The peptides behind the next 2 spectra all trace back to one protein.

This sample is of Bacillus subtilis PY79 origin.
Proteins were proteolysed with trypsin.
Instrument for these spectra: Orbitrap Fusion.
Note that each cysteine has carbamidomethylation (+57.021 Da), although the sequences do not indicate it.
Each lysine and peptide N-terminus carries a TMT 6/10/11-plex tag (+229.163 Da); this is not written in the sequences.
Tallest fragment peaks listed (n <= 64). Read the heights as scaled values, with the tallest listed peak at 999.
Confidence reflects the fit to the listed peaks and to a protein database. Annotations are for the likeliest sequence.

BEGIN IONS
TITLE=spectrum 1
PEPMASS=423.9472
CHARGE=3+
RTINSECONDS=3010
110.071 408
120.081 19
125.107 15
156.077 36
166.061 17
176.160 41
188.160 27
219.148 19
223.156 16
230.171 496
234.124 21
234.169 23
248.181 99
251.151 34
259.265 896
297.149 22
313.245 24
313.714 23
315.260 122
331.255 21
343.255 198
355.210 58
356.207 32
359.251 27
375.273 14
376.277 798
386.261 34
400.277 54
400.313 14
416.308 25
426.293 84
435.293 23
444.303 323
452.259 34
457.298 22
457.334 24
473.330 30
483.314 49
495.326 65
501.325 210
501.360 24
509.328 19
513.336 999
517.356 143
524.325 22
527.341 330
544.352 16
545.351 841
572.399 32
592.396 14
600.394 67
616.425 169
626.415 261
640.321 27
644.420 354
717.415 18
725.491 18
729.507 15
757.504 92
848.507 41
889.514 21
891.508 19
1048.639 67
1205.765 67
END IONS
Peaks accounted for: 513.336 is y2; 545.351 is b3; 376.277 is y1; 230.171 is cleaved tag; 110.071 is immonium H; 644.420 is b4; 527.341 is b3-H2O; 444.303 is b2; 626.415 is y3; 343.255 is b1; 616.425 is a4; 517.356 is a3; 315.260 is a1; 757.504 is b5; 426.293 is b2-H2O; 495.326 is y2-H2O; 251.151 is int. LH; 359.251 is y1-NH3; 416.308 is a2; 313.714 is y3 2+; 725.491 is y4; 223.156 is int. LH-CO; 729.507 is a5
First choice: ITTVLHK
Assignment confidence: 0.99

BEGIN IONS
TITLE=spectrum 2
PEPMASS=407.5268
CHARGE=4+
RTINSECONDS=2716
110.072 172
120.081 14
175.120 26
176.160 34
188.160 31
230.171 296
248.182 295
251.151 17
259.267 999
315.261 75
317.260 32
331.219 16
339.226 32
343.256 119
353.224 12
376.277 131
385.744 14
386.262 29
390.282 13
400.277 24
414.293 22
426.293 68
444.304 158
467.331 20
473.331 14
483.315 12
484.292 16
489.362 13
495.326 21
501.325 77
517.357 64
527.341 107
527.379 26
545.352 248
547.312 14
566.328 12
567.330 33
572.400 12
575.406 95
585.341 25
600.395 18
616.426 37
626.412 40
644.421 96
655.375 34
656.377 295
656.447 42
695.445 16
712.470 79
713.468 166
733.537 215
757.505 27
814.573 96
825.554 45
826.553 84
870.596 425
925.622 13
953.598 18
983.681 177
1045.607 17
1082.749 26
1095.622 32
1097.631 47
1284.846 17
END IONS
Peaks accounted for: 870.596 is y3; 230.171 is cleaved tag; 545.352 is b3; 733.537 is y2; 983.681 is y4; 110.072 is immonium H; 444.304 is b2; 376.277 is y1; 343.256 is b1; 527.341 is b3-H2O; 644.421 is b4; 315.261 is a1; 426.293 is b2-H2O; 517.357 is a3; 626.412 is b7 2+; 616.426 is a4; 757.505 is b5; 1082.749 is y5; 1284.846 is y7
First choice: ITTVLHKK
Assignment confidence: 0.99

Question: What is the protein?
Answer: Elongation factor Tu (tuf, P33166).

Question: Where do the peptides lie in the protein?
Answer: ITTVLHK (32-38), ITTVLHKK (32-39).

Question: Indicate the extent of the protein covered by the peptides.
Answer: 8 of 396 amino acid residues (2%).